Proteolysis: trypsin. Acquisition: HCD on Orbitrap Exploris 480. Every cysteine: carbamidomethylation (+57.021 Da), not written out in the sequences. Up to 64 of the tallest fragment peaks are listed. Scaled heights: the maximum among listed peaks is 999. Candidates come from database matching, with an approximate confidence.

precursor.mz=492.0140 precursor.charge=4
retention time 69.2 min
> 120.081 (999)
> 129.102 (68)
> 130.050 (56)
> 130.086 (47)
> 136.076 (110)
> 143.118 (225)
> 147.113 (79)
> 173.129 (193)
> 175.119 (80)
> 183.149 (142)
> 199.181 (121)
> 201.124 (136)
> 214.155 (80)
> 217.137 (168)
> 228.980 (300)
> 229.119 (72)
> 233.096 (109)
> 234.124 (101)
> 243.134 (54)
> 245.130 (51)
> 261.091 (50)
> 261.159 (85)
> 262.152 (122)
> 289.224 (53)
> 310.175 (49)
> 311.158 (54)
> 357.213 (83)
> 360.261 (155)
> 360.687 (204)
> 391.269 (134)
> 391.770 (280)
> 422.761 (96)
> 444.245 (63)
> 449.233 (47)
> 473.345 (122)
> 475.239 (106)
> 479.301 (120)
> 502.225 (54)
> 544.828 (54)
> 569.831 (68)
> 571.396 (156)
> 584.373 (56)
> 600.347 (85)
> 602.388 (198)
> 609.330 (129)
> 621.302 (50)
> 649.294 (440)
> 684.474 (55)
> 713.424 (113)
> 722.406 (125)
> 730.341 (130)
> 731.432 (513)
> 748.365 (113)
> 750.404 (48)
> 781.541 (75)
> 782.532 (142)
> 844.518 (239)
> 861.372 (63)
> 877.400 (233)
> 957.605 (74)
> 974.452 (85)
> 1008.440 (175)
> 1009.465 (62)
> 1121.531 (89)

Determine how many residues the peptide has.
The peptide has 16 residues.

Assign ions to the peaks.
147.113: y1; 289.224: y2; 360.261: y3; 473.345: y4; 602.388: y5; 731.432: y6; 844.518: y7; 422.761: y7^2; 957.605: y8; 479.301: y8^2; 544.828: y9^2; 649.294: b5; 748.365: b6; 877.400: b7; 1008.440: b8; 1121.531: b9; 129.102: y1-H2O; 130.086: y1-NH3; 584.373: y5-H2O; 713.424: y6-H2O; 357.213: y6-H2O^2; 600.347: y10-H2O^2; 621.302: a5; 201.124: int. EV-CO; 214.155: int. AK(+14.02); 217.137: int. ML-CO; 229.119: int. EV; 233.096: int. EM-CO; 243.134: int. IE; 245.130: int. ML; 261.091: int. EM; 502.225: int. SREE; 120.081: immonium F

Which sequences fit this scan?
#1 FSREEVEMLIEELAK(+14.02)K 90%

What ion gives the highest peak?
That's immonium F at m/z 120.081, in other words the immonium ion of phenylalanine.

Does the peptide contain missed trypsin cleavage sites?
1, on the C-terminal side of R3.

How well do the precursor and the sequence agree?
By calculation the m/z is 492.0145, which means an error of -1.0 ppm.

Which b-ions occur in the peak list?
b5, b6, b7, b8 and b9.